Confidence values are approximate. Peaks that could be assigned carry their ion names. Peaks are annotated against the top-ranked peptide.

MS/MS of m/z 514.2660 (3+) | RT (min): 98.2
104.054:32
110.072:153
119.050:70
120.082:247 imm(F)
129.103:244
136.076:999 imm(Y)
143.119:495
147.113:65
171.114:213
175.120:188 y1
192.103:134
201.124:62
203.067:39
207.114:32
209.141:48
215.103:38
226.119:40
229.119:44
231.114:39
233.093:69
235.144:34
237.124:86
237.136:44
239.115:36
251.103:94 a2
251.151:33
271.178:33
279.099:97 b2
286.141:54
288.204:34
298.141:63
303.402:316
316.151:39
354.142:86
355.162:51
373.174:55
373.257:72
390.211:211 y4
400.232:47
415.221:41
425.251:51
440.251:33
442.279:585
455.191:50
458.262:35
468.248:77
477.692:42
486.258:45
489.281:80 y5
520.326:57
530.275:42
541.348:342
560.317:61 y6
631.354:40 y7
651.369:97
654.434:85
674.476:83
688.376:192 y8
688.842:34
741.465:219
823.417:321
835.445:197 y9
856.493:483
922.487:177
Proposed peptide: YDLADKFGAAVGASR
Conf.: 99%
Mods: none
Formula: C68H105N19O22
Monoisotopic mass: 1539.7682 Da
Protein match: LD07532p (wal, Q7KLW5)
Location: 245-259
Taxon: Drosophila melanogaster
Cleavage: one end was not made by the enzyme

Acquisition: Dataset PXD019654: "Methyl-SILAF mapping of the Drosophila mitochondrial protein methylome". Sample origin: Drosophila melanogaster. Proteins were subjected to digestion with trypsin. Which fragmentation method? HCD.